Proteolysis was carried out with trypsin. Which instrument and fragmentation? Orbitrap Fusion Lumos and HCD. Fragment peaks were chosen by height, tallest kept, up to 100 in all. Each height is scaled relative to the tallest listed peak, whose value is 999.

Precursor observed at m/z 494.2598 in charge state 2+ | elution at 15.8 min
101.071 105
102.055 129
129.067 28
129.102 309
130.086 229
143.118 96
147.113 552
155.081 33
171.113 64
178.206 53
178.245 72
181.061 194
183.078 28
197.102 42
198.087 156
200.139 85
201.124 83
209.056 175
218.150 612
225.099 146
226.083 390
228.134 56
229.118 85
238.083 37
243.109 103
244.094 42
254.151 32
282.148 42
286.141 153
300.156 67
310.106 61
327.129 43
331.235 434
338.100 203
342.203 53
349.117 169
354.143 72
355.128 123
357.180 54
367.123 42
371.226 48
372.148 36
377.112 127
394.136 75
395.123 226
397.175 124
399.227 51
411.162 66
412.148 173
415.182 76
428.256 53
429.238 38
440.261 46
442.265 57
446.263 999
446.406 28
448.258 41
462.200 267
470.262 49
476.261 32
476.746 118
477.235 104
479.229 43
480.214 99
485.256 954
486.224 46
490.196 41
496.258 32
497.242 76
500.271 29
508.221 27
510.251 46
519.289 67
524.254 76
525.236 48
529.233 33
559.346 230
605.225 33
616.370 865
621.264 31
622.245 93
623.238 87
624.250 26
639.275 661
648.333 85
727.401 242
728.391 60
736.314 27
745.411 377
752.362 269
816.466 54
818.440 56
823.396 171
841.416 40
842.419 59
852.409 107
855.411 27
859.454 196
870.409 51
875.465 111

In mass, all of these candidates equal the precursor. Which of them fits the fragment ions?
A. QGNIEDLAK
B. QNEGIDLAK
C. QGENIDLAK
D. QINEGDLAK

Select B (QNEGIDLAK). Matched b and y ion counts: 6 for A, 10 for B, 7 for C and 6 for D.

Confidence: 0.99
Explained peaks: 147.113: y1+ +K | 218.150: y2+ +A | 331.235: y3+ +L | 446.263: y4+ +D | 559.346: y5+ +I | 616.370: y6+ +G | 745.411: y7+ +E | 859.454: y8+ +N | 243.109: b2+ +QN | 841.416: b8+ | 129.102: y1-H2O+ | 130.086: y1-NH3+ | 200.139: y2-H2O+ | 201.124: y2-NH3+ | 428.256: y4-H2O+ | 429.238: y4-NH3+ | 727.401: y7-H2O+ | 728.391: y7-NH3+ | 225.099: b2-H2O+ | 226.083: b2-NH3+ | 354.143: b3-H2O+ | 355.128: b3-NH3+ | 411.162: b4-H2O+ | 412.148: b4-NH3+ | 525.236: b5-NH3+ | 639.275: b6-H2O+ | 752.362: b7-H2O+ | 823.396: b8-H2O+ | 101.071: a1+ | 485.256: parent-H2O++ | 143.118: int. GI-CO | 171.113: int. GI | 229.118: int. ID | 244.094: int. NE | 286.141: int. GID | 300.156: int. EGI | 342.203: int. IDL | 399.227: int. GIDL | 415.182: int. EGID | 102.055: E immonium